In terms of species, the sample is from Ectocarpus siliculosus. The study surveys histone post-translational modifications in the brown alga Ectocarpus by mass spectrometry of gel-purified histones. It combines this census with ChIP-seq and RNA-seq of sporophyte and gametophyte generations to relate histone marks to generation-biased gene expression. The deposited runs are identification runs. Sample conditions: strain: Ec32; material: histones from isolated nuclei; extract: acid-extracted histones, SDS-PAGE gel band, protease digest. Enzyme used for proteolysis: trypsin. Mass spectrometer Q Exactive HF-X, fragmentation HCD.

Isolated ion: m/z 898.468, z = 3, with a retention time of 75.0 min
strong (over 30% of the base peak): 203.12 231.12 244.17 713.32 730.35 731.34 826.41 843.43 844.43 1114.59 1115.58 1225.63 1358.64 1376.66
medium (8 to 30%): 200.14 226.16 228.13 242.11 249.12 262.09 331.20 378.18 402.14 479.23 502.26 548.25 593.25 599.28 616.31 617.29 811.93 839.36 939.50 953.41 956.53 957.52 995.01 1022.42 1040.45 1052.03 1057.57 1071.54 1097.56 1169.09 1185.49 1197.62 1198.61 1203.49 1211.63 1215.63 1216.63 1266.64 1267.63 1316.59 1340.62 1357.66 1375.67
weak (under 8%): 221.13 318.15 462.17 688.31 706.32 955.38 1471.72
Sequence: NIVDASSLRDIREASVFDNYALPK
Certainty: 90%
Not ruled out: none in contention
Modified residues: none
Molecular formula: C118H189N33O39
Calculated mass: 2692.3820 Da
Share of listed intensity explained: 21%
Backbone bonds with an ion: 6 of 23
Precursor neutral mass: 2692.382 Da
Order taken from the database: N1-I2, V3-D10, I11-D18, Y20-A21, P23-K24
What each peak is:
y2+: 244.17
y14++: 811.93
b2+: 228.13
b10+: 1071.54
b18++: 995.01
b19++: 1052.03
b21++: 1169.09
b22++: 1225.63
y2-H2O+: 226.16
b9-NH3+: 939.50
a2+: 200.14
Likely interfering peptide: MVFTSSADGGSYIC[Carbamidomethyl]TGTLLNNGNSPK, 3+, precursor 897.75. Ions: b2+ 231.12, y3+ 331.20, b3+ 378.18, b4+ 479.23, y5+ 502.26, y6+ 616.31, y7+ 730.35, b8+ 839.36, y8+ 843.43, b10+ 953.41, y10+ 1057.57, y11+ 1114.59, y12+ 1215.63, b13+ 1316.59, y13+ 1375.67